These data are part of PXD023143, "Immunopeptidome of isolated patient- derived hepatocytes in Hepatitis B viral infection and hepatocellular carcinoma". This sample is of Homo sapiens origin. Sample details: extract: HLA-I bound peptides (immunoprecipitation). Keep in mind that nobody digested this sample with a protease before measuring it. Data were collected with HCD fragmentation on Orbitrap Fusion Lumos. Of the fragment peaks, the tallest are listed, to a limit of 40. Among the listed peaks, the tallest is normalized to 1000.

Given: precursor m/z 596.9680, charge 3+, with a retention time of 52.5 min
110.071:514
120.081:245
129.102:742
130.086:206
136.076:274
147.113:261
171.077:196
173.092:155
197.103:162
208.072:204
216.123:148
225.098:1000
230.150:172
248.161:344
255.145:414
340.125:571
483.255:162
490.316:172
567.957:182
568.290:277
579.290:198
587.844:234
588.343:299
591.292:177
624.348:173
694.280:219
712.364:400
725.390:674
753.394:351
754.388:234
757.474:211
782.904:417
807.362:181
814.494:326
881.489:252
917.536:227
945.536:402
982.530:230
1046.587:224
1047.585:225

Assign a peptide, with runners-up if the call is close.
#1 SHDPEQLTKELQQHV (0.99)

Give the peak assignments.
ion	m/z
imm(H)	110.071
a2	197.103
b2	225.098
TK internal	230.150
y2	255.145
b3	340.125
y8-NH3^2	483.255
y14^3	567.957
y14^3 isotope	568.290
prec-NH3^3	591.292
y5	624.348
b6	694.280
y12^2	725.390
y6	753.394
y13^2	782.904
b7	807.362
y7	881.489
y8	982.530
Probable second peptide in the scan: RVFVVGVGMTK [z=2] - y1 147.113, y2 248.161, b7 757.474, b8 814.494, b9 945.536, b10 1046.587